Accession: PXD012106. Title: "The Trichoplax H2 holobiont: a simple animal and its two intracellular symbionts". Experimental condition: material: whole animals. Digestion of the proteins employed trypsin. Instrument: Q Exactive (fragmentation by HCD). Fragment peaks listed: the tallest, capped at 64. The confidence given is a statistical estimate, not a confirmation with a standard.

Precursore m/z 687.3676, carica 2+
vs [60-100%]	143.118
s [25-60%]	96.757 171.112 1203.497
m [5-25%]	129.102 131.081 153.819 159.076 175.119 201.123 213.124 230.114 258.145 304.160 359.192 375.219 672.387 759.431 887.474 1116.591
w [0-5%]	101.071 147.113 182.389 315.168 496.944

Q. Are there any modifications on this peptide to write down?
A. No.

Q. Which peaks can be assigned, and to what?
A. y1 (147.113), y3 (375.219), y6 (672.387), y7 (759.431), y8 (887.474), y10 (1116.591), b2 (159.076), b3 (258.145), b4 (359.192), y1-H2O (129.102), a2 (131.081), imm(Q) (101.071)

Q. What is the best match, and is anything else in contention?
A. {"SAVTQQSPSLVEK": "99%"}

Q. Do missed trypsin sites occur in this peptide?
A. None.

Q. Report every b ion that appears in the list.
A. b2, b3 and b4.

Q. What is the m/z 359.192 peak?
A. Ion: b4. m/z: 359.192. Corresponds to the first 4 residues (SAVT), charge 1+.

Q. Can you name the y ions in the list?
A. y1, y3, y6, y7, y8 and y10.